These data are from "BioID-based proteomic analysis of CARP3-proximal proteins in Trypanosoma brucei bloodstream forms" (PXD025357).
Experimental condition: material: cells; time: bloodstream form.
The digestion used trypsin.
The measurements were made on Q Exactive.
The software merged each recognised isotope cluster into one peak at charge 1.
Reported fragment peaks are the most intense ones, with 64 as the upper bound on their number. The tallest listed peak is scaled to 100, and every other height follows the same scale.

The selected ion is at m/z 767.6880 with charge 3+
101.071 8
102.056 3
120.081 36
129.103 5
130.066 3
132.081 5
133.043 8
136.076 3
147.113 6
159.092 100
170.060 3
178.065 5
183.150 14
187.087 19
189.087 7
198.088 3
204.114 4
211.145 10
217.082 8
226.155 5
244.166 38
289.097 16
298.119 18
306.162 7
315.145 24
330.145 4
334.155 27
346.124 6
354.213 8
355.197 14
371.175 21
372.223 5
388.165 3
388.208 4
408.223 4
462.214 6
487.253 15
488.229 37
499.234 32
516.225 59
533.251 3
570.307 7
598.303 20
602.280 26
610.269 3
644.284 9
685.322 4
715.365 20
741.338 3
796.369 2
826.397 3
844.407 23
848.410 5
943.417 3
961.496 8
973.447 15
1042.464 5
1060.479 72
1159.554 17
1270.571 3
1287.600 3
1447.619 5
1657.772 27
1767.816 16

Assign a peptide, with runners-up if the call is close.
[-17.0265]-QAFWQPLC[+57.0215]QVSEELDDQPK 99%

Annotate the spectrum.
147.113 -> y1; 244.166 -> y2; 372.223 -> y3; 487.253 -> y4; 602.280 -> y5; 715.365 -> y6; 844.407 -> y7; 973.447 -> y8; 1060.479 -> y9; 1159.554 -> y10; 1287.600 -> y11; 1657.772 -> y14; 330.145 -> b3; 516.225 -> b4; 644.284 -> b5; 741.338 -> b6; 129.103 -> y1-H2O; 226.155 -> y2-H2O; 354.213 -> y3-H2O; 355.197 -> y3-NH3; 826.397 -> y7-H2O; 1042.464 -> y9-H2O; 1270.571 -> y11-NH3; 1767.816 -> y15-H2O; 488.229 -> a4; 183.150 -> PL-CO internal; 189.087 -> SE-CO internal; 211.145 -> PL internal; 217.082 -> SE internal; 289.097 -> C[+57.0215]Q internal; 306.162 -> FW-CO internal; 315.145 -> WQ internal; 334.155 -> FW internal; 346.124 -> SEE internal; 371.175 -> PLC[+57.0215] internal; 388.165 -> C[+57.0215]QV internal; 462.214 -> FWQ internal; 499.234 -> QPLC[+57.0215] internal; 533.251 -> AFWQ internal; 598.303 -> PLC[+57.0215]QV internal; 101.071 -> immonium Q; 102.056 -> immonium E; 120.081 -> immonium F; 133.043 -> immonium C(cam); 159.092 -> immonium W